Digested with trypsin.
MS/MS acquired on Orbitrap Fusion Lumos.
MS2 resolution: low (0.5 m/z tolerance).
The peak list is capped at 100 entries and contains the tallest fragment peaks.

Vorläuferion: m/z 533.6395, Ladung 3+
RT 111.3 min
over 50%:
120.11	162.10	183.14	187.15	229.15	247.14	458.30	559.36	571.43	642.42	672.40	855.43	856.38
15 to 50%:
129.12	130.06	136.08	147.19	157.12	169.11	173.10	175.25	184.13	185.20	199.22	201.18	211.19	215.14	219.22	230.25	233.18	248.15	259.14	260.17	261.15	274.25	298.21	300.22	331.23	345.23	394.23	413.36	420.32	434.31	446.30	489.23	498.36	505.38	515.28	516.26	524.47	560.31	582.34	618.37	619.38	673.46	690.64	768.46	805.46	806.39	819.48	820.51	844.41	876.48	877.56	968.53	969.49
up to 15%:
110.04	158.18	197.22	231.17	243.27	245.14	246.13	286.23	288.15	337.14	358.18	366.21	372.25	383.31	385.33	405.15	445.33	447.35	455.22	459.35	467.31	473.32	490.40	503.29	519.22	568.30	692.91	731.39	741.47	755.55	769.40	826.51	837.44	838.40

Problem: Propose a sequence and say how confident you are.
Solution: WRTEGITLALSPVR
Conf.: 0.99

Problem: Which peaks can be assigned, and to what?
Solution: 175.25 y1, 274.25 y2, 458.30 y4, 571.43 y5, 642.42 y6, 755.55 y7, 372.25 b6²⁺, 844.41 b7, 515.28 b9²⁺, 157.12 y1-H2O, 459.35 y4 13C

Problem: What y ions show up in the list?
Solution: y1, y2, y4, y5, y6 and y7.

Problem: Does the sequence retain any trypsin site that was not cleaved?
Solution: 1, after R2.